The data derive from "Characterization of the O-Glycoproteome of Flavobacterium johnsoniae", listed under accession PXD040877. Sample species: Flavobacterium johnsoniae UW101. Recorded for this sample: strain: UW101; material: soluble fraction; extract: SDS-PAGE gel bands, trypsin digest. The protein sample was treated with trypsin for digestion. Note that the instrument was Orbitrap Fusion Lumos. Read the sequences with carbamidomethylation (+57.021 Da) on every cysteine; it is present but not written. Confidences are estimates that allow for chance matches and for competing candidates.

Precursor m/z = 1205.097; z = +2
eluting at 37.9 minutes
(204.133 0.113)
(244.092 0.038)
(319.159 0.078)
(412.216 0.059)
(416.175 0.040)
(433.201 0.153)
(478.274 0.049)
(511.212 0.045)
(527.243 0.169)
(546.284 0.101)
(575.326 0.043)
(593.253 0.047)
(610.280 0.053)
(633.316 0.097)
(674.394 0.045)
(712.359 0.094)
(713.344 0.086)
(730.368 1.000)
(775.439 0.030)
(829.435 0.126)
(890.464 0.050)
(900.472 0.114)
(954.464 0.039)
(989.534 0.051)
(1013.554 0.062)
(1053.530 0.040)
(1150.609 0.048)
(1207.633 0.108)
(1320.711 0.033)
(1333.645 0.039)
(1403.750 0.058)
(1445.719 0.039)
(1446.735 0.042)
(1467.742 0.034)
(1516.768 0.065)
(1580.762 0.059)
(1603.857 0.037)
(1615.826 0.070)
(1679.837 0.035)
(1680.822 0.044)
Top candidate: GIENNVDSIM[Oxidation]IGHLAVPSLNDGK - confident
Mods: oxidation on M10
Cleavages seen: 13 of 22
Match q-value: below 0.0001
Protein match: beta-N-acetylhexosaminidase (Fjoh_2118, A5FI29)
Protein's organism: Flavobacterium johnsoniae
Neutral mass: 2408.179 Da
Peak labels:
y2	204.133
y3	319.159
y4	433.201
y5	546.284
y6	633.316
y7	730.368
y8	829.435
y9	900.472
y10	1013.554
y11	1150.609
y12	1207.633
y13	1320.711
y14	1467.742
b15	1580.762
b16	1679.837
y4-NH3	416.175
y7-H2O	712.359
y7-NH3	713.344
y14-CH4SO	1403.750
b5-NH3	511.212
b6-NH3	610.280
b14-CH4SO	1445.719
b15-CH4SO	1516.768
b16-CH4SO	1615.826
internal EN	244.092
internal PSLN	412.216
internal PSLND	527.243